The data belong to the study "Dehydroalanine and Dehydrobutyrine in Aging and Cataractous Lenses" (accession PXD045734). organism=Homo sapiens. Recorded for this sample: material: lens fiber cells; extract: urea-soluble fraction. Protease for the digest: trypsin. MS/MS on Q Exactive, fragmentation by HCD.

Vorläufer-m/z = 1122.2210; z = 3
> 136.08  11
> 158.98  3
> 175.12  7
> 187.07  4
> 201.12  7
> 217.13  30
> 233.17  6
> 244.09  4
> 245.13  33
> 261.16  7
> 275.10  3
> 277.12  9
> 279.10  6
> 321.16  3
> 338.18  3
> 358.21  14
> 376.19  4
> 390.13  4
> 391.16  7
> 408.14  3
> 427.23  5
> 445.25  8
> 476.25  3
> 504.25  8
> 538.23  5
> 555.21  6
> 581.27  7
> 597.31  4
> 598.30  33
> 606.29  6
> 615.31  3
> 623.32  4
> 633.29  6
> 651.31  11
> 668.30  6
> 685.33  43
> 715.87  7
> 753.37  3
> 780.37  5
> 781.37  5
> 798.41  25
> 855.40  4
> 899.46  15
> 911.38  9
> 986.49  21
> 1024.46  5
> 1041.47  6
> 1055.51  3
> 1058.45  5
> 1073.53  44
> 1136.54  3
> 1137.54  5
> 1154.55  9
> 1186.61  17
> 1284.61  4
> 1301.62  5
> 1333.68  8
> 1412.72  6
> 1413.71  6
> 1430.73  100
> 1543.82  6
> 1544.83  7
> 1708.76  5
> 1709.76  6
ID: LFDQFFGEGLFEYDLLPFLSSTISPYYR [almost certain, 99%]
Chemical formula: C164H226N32O45; Precursor error: +0.9 ppm; Share of listed intensity explained: 90%; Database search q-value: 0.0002; Protein match: Alpha-crystallin A chain (CRYAA, P02489); Location: 22-49; Taxon: Homo sapiens; Measured neutral mass: 3363.641 Da
Assigned peaks: 1430.73 y12, 1073.53 y9, 685.33 y5, 245.13 int(PF), 598.30 y4, 217.13 int(PF-CO), 798.41 y6, 986.49 y8, 1186.61 y10, 899.46 y7, 358.21 int(LPF), 136.08 Y immonium, 651.31 b5, 1154.55 b10, 277.12 int(FE), 504.25 b4, 445.25 int(PFLS), 1333.68 y11, 201.12 int(LS), 391.16 int(FDQ), 261.16 b2, 715.87 y12++, 175.12 y1, 1544.83 y13 M+1, 581.27 y4-NH3, 555.21 int(FEYD), 1413.71 y12-NH3, 1041.47 b9, 668.30 y5-NH3, 1543.82 y13, 1709.76 b14 M+1, 233.17 a2, 1412.72 y12-H2O, 279.10 int(YD), 1708.76 b14, 1301.62 b11, 780.37 b6-H2O, 538.23 int(FDQF), 390.13 int(EYD-H2O), 244.09 int(DQ), 623.32 a5, 376.19 b3, 187.07 int(GE), 855.40 b7, 408.14 int(EYD), 321.16 y2-NH3, 1136.54 b10-H2O, 476.25 a4, 338.18 y2, 1055.51 y9-H2O